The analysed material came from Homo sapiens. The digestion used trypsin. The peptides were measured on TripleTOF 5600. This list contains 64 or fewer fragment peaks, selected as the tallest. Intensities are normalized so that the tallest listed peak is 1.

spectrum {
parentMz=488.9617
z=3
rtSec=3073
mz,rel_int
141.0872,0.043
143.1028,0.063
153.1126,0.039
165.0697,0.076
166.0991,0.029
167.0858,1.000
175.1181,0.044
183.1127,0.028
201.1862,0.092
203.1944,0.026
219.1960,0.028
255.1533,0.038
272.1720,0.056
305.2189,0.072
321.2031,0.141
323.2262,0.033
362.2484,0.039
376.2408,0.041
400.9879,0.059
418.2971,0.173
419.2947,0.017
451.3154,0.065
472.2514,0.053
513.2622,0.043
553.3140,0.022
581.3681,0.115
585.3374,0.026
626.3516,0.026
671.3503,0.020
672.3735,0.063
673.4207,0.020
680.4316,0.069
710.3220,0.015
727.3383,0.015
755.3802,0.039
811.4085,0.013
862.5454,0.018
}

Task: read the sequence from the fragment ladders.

The precursor has m/z 488.9617 and charge 3+, which gives a neutral mass of 1463.863 Da.

Reading from the C-terminal end, the y series starts at water plus a proton (19.018):
y1 175.1181: +156.1003 = R
y2 272.1720: +97.0539 = P
y4 472.2514: +200.0794 = a mass that would fit A + E
y5 585.3374: +113.0860 = L/I
y6 672.3735: +87.0361 = S
Remainder from the last y ion to MH+: 792.50 = an unread stretch

The b-ion series, read from the N-terminus, with a start of 1.007 (one proton):
b1 418.2971: +417.2898 = L/I with the terminal +304.21
b2 581.3681: +163.0710 = Y
b3 680.4316: +99.0635 = V

From b 680.4316, y 672.3735 and the neutral mass: 113.07 = L/I

These singly charged ions give only part of the sequence: [iTRAQ8plex]-LYVLSL[gap 200.0794]PR. Leu and Ile weigh the same, so both are written L.

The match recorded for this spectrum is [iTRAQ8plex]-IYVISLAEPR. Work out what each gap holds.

200.0794: AE, 200.080 by calculation
Its calculated mass is 1463.865 Da, and the precursor gives 1463.863.

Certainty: 0.99
Peak annotations:
y1: 175.1181
y2: 272.1720
y4: 472.2514
y5: 585.3374
y6: 672.3735
b1: 418.2971
b2: 581.3681
b3: 680.4316
b5-H2O: 862.5454